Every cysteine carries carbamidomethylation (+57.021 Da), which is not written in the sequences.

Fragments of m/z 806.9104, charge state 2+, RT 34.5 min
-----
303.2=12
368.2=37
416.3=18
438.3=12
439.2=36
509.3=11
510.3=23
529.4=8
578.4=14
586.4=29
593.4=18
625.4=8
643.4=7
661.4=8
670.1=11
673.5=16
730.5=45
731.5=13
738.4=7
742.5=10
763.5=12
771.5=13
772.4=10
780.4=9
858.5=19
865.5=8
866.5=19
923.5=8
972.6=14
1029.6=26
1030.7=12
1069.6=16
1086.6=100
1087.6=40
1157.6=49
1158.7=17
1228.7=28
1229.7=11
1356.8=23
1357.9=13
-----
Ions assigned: y2 +QR = 303.2, y3 +I = 416.3, y4 +L = 529.4, y5 +G = 586.4, y6 +S = 673.5, y7 +G = 730.5, y8 +Q = 858.5, y9 +N = 972.6, y10 +G = 1029.6, y11 +G = 1086.6, y12 +A = 1157.6, y13 +A = 1228.7, y14 +Q = 1356.8, y11-NH3 = 1069.6, y14-H2O(2+) = 670.1, b3-NH3 = 368.2, b4-H2O = 438.3, b4-NH3 = 439.2, b5-H2O = 509.3, b5-NH3 = 510.3, b8-NH3 = 738.4, b9-H2O = 865.5, b9-NH3 = 866.5, b10-NH3 = 923.5, y7 M+1 = 731.5, y10 M+1 = 1030.7, y11 M+1 = 1087.6, y12 M+1 = 1158.7, y13 M+1 = 1229.7, y14 M+1 = 1357.9
First choice: QQQAAGGNQGSGLIQR (firm)
PTMs: none; Formula: C64H109N25O24; Mass error: -0.9 ppm; Matched intensity: 86%; Bonds covered: 13 of 15; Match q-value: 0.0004; Source protein: Uncharacterized protein (mhp493, Q600G2); Measured neutral mass: 1611.806 Da

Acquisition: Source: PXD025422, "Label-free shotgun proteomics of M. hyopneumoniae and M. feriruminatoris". Organisms in this study: Mesomycoplasma hyopneumoniae 232 and Mycoplasma feriruminatoris. Whole-proteome label-free shotgun comparison of a slow-growing mycoplasma (M. hyopneumoniae) and a fast-growing one (M. feriruminatoris) to study proteome features linked to growth rate. Cells of each species were grown in their own medium, lysed with urea or SDS buffer, with two biological replicates per condition and species. Digestion was done with trypsin. Acquisition: CID on LTQ Orbitrap Velos. MS2 resolution: low (0.5 m/z tolerance).